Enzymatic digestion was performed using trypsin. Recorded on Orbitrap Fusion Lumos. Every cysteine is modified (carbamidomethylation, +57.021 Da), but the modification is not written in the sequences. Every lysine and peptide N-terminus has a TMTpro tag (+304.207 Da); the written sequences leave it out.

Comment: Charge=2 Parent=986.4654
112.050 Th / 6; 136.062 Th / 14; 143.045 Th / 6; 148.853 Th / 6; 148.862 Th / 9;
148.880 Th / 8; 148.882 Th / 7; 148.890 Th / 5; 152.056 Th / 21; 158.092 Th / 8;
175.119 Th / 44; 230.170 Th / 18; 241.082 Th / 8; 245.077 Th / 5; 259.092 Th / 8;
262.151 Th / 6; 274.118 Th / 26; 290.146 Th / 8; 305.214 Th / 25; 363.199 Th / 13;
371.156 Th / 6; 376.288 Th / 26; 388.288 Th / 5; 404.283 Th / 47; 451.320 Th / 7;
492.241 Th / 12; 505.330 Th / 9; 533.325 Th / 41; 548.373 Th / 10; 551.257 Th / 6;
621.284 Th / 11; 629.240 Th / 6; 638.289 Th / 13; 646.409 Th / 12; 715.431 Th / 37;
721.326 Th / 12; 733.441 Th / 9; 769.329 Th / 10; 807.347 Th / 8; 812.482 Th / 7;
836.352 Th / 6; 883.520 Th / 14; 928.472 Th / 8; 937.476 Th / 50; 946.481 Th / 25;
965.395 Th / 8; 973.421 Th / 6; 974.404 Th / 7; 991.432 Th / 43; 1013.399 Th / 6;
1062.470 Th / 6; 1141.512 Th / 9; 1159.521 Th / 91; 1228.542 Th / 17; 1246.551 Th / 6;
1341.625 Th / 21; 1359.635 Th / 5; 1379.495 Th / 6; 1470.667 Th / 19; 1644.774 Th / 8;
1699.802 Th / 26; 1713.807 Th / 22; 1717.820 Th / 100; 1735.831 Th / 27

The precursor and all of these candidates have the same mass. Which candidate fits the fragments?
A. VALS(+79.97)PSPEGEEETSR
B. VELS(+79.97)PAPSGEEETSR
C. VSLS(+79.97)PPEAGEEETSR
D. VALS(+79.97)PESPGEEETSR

Candidate B: VELS(+79.97)PAPSGEEETSR. A count of matched b and y ions gives 7 for A, 12 for B, 7 for C and 8 for D.

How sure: confident
Peaks accounted for: 158.092 y(1)-NH3; 175.119 y(1); 241.082 int EE-H2O; 259.092 int EE; 262.151 y(2); 305.214 whole tag; 363.199 y(3); 371.156 int PSGE; 376.288 a(1); 404.283 b(1); 492.241 y(4); 505.330 a(2); 533.325 b(2); 621.284 y(5); 629.240 int PSGEEE; 646.409 b(3); 715.431 b(4)-H3PO4; 807.347 y(7); 812.482 b(5)-H3PO4; 883.520 b(6)-H3PO4; 937.476 prec-H3PO4++; 973.421 y(9)-H2O; 974.404 y(9)-NH3; 991.432 y(9); 1062.470 y(10); 1141.512 y(11)-H2O; 1159.521 y(11); 1228.542 y(12)-H3PO4; 1341.625 y(13)-H3PO4; 1470.667 y(14)-H3PO4